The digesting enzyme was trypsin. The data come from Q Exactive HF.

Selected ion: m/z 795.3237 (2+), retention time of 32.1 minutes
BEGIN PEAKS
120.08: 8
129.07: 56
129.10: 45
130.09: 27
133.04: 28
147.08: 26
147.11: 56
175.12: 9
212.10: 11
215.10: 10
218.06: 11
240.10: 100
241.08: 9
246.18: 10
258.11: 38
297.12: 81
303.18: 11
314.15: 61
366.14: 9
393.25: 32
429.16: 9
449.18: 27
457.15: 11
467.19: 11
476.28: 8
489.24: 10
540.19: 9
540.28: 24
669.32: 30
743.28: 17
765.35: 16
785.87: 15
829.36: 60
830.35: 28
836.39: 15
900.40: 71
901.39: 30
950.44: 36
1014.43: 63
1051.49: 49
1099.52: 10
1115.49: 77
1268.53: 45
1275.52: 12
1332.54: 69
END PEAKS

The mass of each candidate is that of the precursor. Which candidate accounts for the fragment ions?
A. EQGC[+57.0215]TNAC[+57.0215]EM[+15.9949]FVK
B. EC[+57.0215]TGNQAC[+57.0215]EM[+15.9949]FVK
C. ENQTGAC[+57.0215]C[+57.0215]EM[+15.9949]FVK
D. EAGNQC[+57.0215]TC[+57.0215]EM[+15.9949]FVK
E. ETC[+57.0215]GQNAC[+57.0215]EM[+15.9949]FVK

Select A (EQGC[+57.0215]TNAC[+57.0215]EM[+15.9949]FVK).

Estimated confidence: 99%
Assigned peaks: y(1) at 147.11, y(2) at 246.18, y(3) at 393.25, y(4) at 540.28, y(5) at 669.32, y(6) at 829.36, y(7) at 900.40, y(8) at 1014.43, y(9) at 1115.49, y(10) at 1275.52, y(11) at 1332.54, b(2) at 258.11, y(1)-H2O at 129.10, y(1)-NH3 at 130.09, y(6)-CH4SO at 765.35, y(7)-CH4SO at 836.39, y(8)-CH4SO at 950.44, y(9)-CH4SO at 1051.49, y(11)-CH4SO at 1268.53, b(2)-H2O at 240.10, b(2)-NH3 at 241.08, b(3)-H2O at 297.12, b(4)-H2O at 457.15, b(7)-H2O at 743.28, GC[+57.0215] internal at 218.06, imm(F) at 120.08, imm(C(cam)) at 133.04